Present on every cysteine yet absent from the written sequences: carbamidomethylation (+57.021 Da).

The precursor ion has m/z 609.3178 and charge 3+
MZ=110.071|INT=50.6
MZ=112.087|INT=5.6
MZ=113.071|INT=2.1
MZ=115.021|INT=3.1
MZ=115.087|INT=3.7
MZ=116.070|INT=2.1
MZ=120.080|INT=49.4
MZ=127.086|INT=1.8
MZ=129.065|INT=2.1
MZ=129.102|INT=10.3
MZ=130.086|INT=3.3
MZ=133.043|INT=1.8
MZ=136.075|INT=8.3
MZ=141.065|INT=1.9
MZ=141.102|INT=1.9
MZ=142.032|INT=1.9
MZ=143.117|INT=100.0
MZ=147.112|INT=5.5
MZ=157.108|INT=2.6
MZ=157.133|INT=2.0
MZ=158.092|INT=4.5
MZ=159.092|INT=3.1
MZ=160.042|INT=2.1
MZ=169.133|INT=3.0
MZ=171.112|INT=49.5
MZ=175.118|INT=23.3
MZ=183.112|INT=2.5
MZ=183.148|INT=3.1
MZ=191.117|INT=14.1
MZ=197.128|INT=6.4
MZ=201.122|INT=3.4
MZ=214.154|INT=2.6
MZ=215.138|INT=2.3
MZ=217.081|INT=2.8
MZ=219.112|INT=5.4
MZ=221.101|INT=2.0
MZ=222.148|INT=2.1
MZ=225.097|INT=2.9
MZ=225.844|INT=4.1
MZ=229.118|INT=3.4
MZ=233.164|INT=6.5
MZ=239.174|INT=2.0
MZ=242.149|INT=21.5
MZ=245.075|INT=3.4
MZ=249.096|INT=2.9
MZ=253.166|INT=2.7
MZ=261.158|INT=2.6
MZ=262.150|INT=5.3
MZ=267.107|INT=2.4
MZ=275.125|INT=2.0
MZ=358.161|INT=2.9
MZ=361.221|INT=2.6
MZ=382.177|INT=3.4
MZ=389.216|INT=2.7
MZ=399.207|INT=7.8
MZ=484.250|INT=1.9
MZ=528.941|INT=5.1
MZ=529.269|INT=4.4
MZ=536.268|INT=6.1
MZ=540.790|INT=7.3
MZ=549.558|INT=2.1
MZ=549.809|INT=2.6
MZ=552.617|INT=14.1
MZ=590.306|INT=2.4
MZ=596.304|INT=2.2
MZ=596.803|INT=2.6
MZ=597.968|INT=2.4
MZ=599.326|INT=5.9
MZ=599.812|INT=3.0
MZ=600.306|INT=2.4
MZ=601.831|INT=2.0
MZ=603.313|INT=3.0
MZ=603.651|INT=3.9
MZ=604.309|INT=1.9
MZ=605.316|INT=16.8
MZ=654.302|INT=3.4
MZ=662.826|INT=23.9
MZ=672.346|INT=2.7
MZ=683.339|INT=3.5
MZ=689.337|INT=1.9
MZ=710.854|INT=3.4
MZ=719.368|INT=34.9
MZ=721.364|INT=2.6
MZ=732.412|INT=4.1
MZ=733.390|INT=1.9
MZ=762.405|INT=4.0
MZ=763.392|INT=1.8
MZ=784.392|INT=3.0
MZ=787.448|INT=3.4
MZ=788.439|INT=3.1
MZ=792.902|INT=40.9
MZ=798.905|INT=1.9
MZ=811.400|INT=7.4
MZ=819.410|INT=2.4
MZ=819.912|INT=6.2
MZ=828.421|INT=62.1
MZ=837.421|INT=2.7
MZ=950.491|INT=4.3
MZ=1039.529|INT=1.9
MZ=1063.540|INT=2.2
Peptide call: GLAFLDELRQFHHSR, probability 0.99
Formula: C82H124N26O22 | Calculated mass: 1824.9383 Da | Precursor mass error: -3.7 ppm | Explained intensity: 79% | Backbone bonds with an ion: 13 of 14 | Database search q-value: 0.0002 | Measured neutral mass: 1824.932 Da
Assignments: 175.118 is y1+; 262.150 is y2+; 399.207 is y3+; 536.268 is y4+; 683.339 is y5+; 811.400 is y6+; 484.250 is y7++; 540.790 is y8++; 605.316 is y9++; 662.826 is y10++; 719.368 is y11++; 792.902 is y12++; 528.941 is y12+++; 828.421 is y13++; 552.617 is y13+++; 171.112 is b2+; 242.149 is b3+; 389.216 is b4+; 157.108 is y1-H2O+; 158.092 is y1-NH3+; 596.304 is y9-H2O++; 596.803 is y9-NH3++; 710.854 is y11-NH3++; 784.392 is y12-NH3++; 819.410 is y13-H2O++; 819.912 is y13-NH3++; 143.117 is a2+; 214.154 is a3+; 361.221 is a4+; 603.313 is precursor-H2O+++; 191.117 is int AF-CO; 201.122 is int LD-CO; 217.081 is int DE-CO; 219.112 is int AF; 225.097 is int HS; 229.118 is int LD; 233.164 is int FL-CO; 245.075 is int DE; 261.158 is int FL; 275.125 is int HH; 358.161 is int LDE; 110.071 is immonium H; 112.087 is immonium R-NH3; 120.080 is immonium F; 603.651 is precursor-H2O+++ isotope

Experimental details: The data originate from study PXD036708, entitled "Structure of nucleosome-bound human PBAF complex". The material is from Homo sapiens. PBAF (expressed in Expi293F cells) mixed 1:1 with acetylated nucleosome plus ADP-BeF3, cross-linked with DSS, acetone precipitated, reduced, alkylated, trypsin digested, C18 desalted; EASY-nLC, Q Exactive DDA, pLink2 analysis. Experimental condition: strain: Expi293F; material: purified recombinant PBAF complex bound to acetylated nucleosome; treatment: DSS cross-linking with ADP-BeF3. The proteins underwent trypsin digestion. Fragmentation was carried out by HCD, with Q Exactive as the instrument.